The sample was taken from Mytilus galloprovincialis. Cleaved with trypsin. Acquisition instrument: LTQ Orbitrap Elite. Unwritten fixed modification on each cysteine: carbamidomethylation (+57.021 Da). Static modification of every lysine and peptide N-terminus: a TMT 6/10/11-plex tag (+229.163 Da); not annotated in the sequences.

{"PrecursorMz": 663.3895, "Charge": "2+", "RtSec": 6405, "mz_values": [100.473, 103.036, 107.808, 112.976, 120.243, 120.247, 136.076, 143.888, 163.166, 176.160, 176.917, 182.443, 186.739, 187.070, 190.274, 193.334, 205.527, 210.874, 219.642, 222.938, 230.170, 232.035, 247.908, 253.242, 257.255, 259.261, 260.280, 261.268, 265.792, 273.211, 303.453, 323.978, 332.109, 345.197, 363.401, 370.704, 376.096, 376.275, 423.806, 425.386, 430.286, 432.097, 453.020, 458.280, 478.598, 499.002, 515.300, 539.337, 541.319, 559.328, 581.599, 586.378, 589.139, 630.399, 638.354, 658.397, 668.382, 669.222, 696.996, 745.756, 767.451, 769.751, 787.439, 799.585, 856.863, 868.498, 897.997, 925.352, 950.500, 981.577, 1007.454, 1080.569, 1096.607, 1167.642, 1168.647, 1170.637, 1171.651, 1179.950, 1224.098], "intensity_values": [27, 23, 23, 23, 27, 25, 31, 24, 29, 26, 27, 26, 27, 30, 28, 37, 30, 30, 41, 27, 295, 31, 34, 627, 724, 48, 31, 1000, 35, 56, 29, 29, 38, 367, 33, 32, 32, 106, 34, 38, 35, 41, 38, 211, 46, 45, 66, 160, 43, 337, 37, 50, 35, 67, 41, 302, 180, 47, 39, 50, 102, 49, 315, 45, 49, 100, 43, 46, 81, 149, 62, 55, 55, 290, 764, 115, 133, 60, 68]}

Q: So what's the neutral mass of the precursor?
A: Using (m/z − 1.00728) × 2, the mass is 1324.764 Da.

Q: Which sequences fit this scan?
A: DLTVEYK - 99%

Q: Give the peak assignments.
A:
b1	345.197
b3	559.328
b5	787.439
b4	658.397
cleaved tag	230.170
b2	458.280
y3	668.382
y2	539.337
y6	981.577
y1	376.275
y4	767.451
y5	868.498
b6	950.500
a4	630.399
b3-18	541.319
a2	430.286
Y immonium	136.076

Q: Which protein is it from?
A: Translocon-associated protein subunit beta (MGAL_10B021019, A0A8B6E3A2), residues 95 to 101.

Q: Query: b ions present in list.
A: b1, b2, b3, b4, b5 and b6.